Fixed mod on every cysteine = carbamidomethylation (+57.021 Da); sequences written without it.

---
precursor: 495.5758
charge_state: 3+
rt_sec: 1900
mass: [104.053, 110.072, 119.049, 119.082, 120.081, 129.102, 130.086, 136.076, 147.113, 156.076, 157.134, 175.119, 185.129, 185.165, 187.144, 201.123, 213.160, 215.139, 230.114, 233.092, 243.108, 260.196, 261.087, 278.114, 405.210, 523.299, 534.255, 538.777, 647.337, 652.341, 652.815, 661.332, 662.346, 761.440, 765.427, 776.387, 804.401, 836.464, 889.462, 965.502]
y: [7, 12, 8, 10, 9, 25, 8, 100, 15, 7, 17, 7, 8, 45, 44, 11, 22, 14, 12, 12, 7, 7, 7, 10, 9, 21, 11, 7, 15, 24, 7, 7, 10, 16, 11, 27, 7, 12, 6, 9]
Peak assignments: 136.076 immonium Y, 129.102 y1-H2O, 652.341 y5, 523.299 y4, 147.113 y1, 836.464 y7, 765.427 y6, 278.114 b2, 965.502 y8, 130.086 y1-NH3, 261.087 b2-NH3, 661.332 y11 2+, 652.815 y11-NH3 2+, 538.777 y9-NH3 2+
Suggested sequence: YNNQEALEGYRK [0.99]
Modified residues: none
Elemental formula: C64H97N19O22
Calculated mass: 1483.7056 Da
Matched intensity: 42%
Protein: Stress-induced-phosphoprotein 1 (GL50803_0027310, A8BX22)
Species: Giardia intestinalis

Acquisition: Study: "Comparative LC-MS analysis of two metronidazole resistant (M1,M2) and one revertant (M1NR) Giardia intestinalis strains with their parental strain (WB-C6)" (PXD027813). The sample is from Giardia lamblia ATCC 50803. Sample details: material: trophozoite cells; medium: TYI-S-33; strain: WB-C6; genotype: parental, metronidazole sensitive. enzyme=trypsin. Setup: Q Exactive Plus, HCD.